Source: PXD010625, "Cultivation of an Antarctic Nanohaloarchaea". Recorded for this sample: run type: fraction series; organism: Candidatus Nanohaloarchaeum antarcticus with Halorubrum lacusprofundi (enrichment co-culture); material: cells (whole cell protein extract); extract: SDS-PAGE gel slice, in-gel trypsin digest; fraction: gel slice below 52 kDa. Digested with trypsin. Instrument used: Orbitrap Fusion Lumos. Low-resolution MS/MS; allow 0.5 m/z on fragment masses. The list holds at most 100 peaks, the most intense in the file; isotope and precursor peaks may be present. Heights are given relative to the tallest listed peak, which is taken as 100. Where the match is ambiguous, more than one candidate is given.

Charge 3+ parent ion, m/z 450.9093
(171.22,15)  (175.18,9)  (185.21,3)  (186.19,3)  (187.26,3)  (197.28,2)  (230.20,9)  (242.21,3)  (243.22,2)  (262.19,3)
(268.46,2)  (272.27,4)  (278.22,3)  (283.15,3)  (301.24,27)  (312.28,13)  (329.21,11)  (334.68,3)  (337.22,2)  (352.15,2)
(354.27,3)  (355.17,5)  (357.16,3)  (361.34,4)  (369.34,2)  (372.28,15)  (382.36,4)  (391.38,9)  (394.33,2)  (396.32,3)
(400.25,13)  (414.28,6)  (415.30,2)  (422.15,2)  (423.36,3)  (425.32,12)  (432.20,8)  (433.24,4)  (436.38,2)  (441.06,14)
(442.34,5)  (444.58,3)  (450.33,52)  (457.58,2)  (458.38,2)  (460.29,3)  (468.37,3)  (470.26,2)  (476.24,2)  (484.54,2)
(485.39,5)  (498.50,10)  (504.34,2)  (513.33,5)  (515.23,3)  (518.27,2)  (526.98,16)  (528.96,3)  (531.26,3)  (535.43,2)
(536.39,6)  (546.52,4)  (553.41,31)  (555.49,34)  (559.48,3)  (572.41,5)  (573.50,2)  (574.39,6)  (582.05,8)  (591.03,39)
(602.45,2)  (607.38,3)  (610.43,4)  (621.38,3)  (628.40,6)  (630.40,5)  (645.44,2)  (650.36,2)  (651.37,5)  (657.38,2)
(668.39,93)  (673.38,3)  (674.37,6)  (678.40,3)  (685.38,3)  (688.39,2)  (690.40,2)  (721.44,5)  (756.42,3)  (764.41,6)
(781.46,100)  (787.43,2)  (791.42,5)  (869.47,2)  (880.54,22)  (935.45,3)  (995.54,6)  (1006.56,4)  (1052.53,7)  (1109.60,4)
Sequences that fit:
1. GLAGGDVIDQLHR | 0.99
PTMs: none; Matched intensity: 54%; Bond coverage: 11 of 12; Residues the ladder does not order: G1-L2
Marked peaks:
y1: 175.18
y2: 312.28
y3: 425.32
y4: 553.41
y5: 668.39
y6: 781.46
y6^2: 391.38
y7: 880.54
y7^2: 441.06
y8: 995.54
y8^2: 498.50
y9: 1052.53
y9^2: 526.98
y10: 1109.60
y10^2: 555.49
y11^2: 591.03
b2: 171.22
b3: 242.21
y4-NH3: 536.39
y5-H2O: 650.36